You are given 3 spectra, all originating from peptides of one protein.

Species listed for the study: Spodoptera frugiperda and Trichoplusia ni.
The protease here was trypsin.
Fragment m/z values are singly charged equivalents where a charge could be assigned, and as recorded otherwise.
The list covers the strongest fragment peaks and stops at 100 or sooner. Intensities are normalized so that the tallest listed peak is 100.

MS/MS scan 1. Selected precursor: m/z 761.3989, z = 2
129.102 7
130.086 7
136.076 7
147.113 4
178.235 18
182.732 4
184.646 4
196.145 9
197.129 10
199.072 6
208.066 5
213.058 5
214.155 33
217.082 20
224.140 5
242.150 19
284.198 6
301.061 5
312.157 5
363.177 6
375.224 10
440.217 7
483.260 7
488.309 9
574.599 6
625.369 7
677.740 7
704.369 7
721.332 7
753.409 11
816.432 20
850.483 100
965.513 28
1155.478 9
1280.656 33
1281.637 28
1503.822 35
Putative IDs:
1. QLSEVDPQHLLDK - 0.99
Fragment ions: y(1)-H2O at 129.102, y(1)-NH3 at 130.086, y(1) at 147.113, internal-SE-H2O at 199.072, a(2) at 214.155, internal-SE at 217.082, b(2)-H2O at 224.140, b(2) at 242.150, b(3)-NH3 at 312.157, internal-PQH at 363.177, y(3) at 375.224, b(4)-H2O at 440.217, y(8)(2+) at 483.260, y(4) at 488.309, y(5) at 625.369, y(7) at 850.483, y(8) at 965.513, y(11) at 1280.656

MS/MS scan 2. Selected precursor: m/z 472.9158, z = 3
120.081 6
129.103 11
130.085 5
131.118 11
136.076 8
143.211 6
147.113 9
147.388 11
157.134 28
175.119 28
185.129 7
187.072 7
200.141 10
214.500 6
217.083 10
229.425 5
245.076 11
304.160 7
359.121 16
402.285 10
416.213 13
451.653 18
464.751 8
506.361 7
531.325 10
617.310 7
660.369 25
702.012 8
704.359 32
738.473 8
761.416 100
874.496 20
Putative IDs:
1. LADENITEEVRK - 0.99
Fragment ions: y(1)-H2O at 129.103, y(1)-NH3 at 130.085, y(1) at 147.113, a(2) at 157.134, b(2) at 185.129, internal-AD at 187.072, internal-DE-CO at 217.083, internal-DE at 245.076, internal-DEN at 359.121, y(3) at 402.285, y(4) at 531.325, y(5) at 660.369, y(6) at 761.416, y(7) at 874.496

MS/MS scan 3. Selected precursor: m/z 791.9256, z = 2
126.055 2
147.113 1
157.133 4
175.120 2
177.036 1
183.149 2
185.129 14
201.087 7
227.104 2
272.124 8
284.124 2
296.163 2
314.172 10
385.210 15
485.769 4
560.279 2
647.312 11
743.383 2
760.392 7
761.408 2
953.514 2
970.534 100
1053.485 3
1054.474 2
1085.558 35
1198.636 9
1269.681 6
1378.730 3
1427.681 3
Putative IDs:
1. LAEALDPILSEQQR - 0.99
Fragment ions: a(2) at 157.133, y(1) at 175.120, b(2) at 185.129, internal-AE at 201.087, internal-AEA at 272.124, b(3)-H2O at 296.163, b(3) at 314.172, b(4) at 385.210, y(8)(2+) at 485.769, y(4) at 560.279, y(5) at 647.312, y(6) at 760.392, y(8)-NH3 at 953.514, y(8) at 970.534, y(9) at 1085.558, y(10) at 1198.636, y(11) at 1269.681

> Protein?
Selenoprotein O (LOC113495728, A0A7E5VQ65, Trichoplusia ni).

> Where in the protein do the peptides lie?
LAEALDPILSEQQR (355-368), QLSEVDPQHLLDK (427-439), LADENITEEVRK (468-479).

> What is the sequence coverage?
Coverage by residue: 39 of 550 (7%).